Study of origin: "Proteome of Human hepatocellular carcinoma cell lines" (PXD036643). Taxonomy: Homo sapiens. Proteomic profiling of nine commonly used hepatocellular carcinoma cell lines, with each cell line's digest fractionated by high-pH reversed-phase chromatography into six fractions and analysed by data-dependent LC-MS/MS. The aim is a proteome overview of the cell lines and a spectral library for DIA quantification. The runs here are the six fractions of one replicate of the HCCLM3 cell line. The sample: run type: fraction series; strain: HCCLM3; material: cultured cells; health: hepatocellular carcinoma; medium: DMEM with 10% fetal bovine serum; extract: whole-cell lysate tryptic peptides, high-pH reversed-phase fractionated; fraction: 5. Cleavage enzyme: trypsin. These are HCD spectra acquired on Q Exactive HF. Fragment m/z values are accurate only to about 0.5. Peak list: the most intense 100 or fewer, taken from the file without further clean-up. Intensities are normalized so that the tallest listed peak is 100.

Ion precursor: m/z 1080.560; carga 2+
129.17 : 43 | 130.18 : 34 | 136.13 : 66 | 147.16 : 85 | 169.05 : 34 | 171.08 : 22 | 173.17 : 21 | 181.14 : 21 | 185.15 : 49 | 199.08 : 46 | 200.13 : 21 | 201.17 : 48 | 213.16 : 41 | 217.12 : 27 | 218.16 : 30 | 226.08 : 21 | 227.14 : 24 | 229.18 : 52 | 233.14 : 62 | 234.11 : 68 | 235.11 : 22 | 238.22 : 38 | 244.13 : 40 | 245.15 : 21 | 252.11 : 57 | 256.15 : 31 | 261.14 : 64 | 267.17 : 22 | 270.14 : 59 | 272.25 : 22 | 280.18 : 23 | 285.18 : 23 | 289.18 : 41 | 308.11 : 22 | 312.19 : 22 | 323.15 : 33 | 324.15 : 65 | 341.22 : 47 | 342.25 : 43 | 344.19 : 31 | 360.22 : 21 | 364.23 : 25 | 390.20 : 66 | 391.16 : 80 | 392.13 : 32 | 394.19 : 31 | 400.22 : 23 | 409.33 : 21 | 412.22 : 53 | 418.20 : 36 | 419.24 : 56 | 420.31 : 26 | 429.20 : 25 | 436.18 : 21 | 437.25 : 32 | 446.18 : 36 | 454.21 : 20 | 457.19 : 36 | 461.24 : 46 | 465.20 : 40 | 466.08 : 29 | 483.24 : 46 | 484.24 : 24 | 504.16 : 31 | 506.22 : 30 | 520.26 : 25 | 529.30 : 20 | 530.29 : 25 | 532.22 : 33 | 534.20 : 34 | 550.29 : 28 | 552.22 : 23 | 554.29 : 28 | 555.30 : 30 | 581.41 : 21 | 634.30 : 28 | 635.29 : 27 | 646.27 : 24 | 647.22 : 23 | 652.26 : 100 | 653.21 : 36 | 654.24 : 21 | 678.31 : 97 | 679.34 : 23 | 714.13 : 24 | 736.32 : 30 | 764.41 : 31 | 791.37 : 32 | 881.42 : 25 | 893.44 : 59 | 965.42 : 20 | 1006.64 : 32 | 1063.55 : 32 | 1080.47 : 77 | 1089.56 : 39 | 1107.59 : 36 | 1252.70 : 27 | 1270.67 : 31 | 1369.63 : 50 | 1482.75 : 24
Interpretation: LVEDIGHELTYVLPYEAAK, probability 0.99
Modifications: none; Calculated mass: 2159.1150 Da; Share of listed intensity explained: 30%; Backbone bonds with an ion: 14 of 18; From protein: Phospholipid-transporting ATPase ABCA1 (ABCA1, O95477); Observed mass: 2159.105 Da; Order not shown by the fragments: L1-V2, E3-D4, I5-H7
Peak assignments: 147.16 = y1, 218.16 = y2, 289.18 = y3, 418.20 = y4, 581.41 = y5, 678.31 = y6, 791.37 = y7, 634.30 = y11 2+, 213.16 = b2, 457.19 = b4, 764.41 = b7, 893.44 = b8, 1006.64 = b9, 1107.59 = b10, 554.29 = b10 2+, 1270.67 = b11, 1369.63 = b12, 1482.75 = b13, 129.17 = y1-H2O, 400.22 = y4-H2O, 324.15 = b3-H2O, 552.22 = b5-H2O, 1252.70 = b11-H2O, 185.15 = a2, 429.20 = a4, 736.32 = a7, 136.13 = imm. Y, 679.34 = y6 iso1